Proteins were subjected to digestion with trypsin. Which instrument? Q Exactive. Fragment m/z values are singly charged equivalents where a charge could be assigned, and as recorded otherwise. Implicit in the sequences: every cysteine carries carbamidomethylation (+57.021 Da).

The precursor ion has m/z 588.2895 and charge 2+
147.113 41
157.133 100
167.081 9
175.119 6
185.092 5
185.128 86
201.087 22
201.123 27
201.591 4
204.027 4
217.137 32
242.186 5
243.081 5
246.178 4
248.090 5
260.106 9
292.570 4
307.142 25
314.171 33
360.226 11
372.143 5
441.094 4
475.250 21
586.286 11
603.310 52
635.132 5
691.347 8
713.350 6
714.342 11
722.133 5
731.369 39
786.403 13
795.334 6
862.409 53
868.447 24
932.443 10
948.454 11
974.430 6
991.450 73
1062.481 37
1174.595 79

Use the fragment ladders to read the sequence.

For precursor m/z 588.2895 and charge 2+: neutral mass 1174.564 Da.

y ladder from the C-terminus, baseline water + proton = 19.018:
y1 147.113: +128.095 = K
y2 246.178: +99.065 = V
y3 360.226: +114.048 = N
y4 475.250: +115.024 = D
y5 603.310: +128.060 = Q
y6 731.369: +128.059 = Q
y7 862.409: +131.040 = M
y8 991.450: +129.041 = E
y9 1062.481: +71.031 = A
MH+ minus the last y ion: 113.09 = L/I

We read the b series from the N-terminus, starting from a proton (1.007):
b2 185.128: +184.121 = possibly A + L/I
b3 314.171: +129.043 = E

We match the spectrum to LAEMQQDNVK, calculated mass 1174.565 Da. The steps do not tell L from I, so the letters chosen there are not shown by the ladders.

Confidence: 99%
Assigned peaks:
147.11  y1
157.13  a2
185.13  b2
201.09  AE internal
246.18  y2
260.11  MQ internal
314.17  b3
360.23  y3
475.25  y4
586.29  y5-NH3
603.31  y5
713.35  y6-H2O
714.34  y6-NH3
731.37  y6
862.41  y7
974.43  y8-NH3
991.45  y8
1062.48  y9